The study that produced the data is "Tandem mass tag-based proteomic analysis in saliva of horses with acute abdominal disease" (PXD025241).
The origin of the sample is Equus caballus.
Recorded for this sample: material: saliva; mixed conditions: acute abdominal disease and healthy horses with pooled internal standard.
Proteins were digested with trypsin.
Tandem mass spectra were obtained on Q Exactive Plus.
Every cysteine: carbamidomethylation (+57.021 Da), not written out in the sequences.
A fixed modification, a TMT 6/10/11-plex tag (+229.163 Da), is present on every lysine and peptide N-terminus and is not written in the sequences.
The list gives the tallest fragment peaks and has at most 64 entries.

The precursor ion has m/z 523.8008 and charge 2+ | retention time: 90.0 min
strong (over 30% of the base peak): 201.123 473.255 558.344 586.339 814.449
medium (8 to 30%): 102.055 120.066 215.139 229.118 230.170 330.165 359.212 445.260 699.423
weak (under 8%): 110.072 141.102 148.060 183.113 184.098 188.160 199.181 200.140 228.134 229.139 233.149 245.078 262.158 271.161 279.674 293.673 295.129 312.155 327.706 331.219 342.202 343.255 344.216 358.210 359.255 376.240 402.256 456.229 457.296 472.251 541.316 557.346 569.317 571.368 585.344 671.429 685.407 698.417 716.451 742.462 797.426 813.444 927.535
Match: ENIIDLT (prob. 0.99)
Molecular formula: C43[13C]4H80N9[15N]O16 | Monoisotopic mass: 1045.5858 Da | Cleavages seen: 6 of 6 | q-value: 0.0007 | Termini: one end was not made by the enzyme | Order not shown by the fragments: none
Peak identities:
m/z 102.06: y1-H2O
m/z 120.07: y1
m/z 200.14: internal NI-CO
m/z 201.12: internal ID-CO
m/z 215.14: y2-H2O
m/z 228.13: internal NI
m/z 229.12: internal ID
m/z 230.17: whole tag
m/z 233.15: y2
m/z 330.17: y3-H2O
m/z 331.22: a1
m/z 342.20: internal IID
m/z 359.21: b1
m/z 445.26: a2
m/z 456.23: b2-NH3
m/z 473.26: b2
m/z 558.34: a3
m/z 569.32: b3-NH3
m/z 586.34: b3
m/z 671.43: a4
m/z 699.42: b4
m/z 797.43: b5-NH3
m/z 814.45: b5
m/z 927.54: b6